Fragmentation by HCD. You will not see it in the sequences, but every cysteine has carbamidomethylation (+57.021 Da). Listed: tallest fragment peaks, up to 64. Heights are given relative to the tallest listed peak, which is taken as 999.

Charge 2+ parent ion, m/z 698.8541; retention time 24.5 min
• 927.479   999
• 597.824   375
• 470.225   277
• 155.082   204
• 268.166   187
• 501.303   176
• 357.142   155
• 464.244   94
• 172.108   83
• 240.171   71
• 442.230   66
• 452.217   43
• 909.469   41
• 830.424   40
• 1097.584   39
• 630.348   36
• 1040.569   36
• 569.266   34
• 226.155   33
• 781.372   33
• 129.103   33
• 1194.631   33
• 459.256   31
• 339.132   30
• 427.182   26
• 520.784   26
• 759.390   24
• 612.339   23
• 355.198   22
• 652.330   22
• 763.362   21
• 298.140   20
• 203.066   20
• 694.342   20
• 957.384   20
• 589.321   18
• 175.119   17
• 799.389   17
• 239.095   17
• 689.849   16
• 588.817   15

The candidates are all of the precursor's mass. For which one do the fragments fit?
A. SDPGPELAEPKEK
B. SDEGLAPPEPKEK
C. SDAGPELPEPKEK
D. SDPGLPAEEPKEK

Candidate D, SDPGLPAEEPKEK. The b and y ions that match come to 9 for A, 5 for B, 5 for C and 14 for D.

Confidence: secure
Annotation:
927.479  y8
597.824  y11(2+)
470.225  b5
155.082  internal PG
268.166  internal PGL
501.303  y4
357.142  b4
464.244  y8(2+)
442.230  a5
452.217  b5-18
909.469  y8-18
830.424  y7
1097.584  y10
630.348  y5
1040.569  y9
226.155  internal PK
129.103  y1-18
1194.631  y11
339.132  b4-18
427.182  internal PAEE
520.784  y9(2+)
759.390  y6
612.339  y5-18
355.198  internal EPK
652.330  internal PAEEPK
298.140  internal PAE
203.066  b2
589.321  y11-18(2+) iso1
689.849  p-18(2+)
588.817  y11-18(2+)